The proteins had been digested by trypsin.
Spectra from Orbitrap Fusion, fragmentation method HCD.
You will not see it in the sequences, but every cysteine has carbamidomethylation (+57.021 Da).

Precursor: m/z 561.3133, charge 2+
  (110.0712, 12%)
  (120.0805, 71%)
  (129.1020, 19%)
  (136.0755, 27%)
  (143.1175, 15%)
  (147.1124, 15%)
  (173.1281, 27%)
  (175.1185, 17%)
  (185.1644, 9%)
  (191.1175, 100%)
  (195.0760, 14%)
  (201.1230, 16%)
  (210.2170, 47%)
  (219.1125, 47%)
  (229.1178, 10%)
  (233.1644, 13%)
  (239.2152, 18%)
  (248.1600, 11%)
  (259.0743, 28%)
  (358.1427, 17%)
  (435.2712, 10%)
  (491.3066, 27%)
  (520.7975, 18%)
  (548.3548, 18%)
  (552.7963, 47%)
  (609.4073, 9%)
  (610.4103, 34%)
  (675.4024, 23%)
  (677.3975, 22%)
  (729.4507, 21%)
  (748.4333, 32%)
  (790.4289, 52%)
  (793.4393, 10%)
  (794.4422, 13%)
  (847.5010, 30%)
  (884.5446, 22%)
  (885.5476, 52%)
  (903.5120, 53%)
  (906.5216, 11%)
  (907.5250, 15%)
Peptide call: FAIDIGGSLTK
Confidence: likely, 80%
Neutral mass: 1120.612 Da
Annotation: 191.1175 [a2], 120.0805 [Imm-F], 903.5120 [y9], 790.4289 [y8], 552.7963 [prec-NH3++], 219.1125 [b2], 675.4024 [y7], 129.1020 [y1-H2O], 147.1124 [y1], 248.1600 [y2]